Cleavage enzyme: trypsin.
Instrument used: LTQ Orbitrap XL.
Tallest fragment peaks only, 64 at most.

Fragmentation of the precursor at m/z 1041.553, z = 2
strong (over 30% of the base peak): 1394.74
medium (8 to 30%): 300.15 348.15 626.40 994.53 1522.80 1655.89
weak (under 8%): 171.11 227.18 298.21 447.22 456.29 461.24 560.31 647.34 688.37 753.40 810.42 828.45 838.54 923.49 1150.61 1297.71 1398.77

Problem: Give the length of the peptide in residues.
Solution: The peptide is 20 residues long.

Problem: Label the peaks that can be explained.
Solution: 171.11 [b2] | 300.15 [b3] | 348.15 [internal-AEF] | 447.22 [b4] | 461.24 [internal-AEFL] | 560.31 [b5] | 647.34 [y7] | 688.37 [b6] | 753.40 [y15-NH3^2] | 810.42 [y8] | 923.49 [y9] | 994.53 [y10] | 1150.61 [y12] | 1394.74 [y14] | 1522.80 [y15]

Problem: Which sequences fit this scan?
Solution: VAEFLQPFGVALYGVASSAR
Estimated probability: 99%
Alternatives: none close

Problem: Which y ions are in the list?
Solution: y7, y8, y9, y10, y12, y14 and y15.

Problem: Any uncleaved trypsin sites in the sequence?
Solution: The peptide contains none.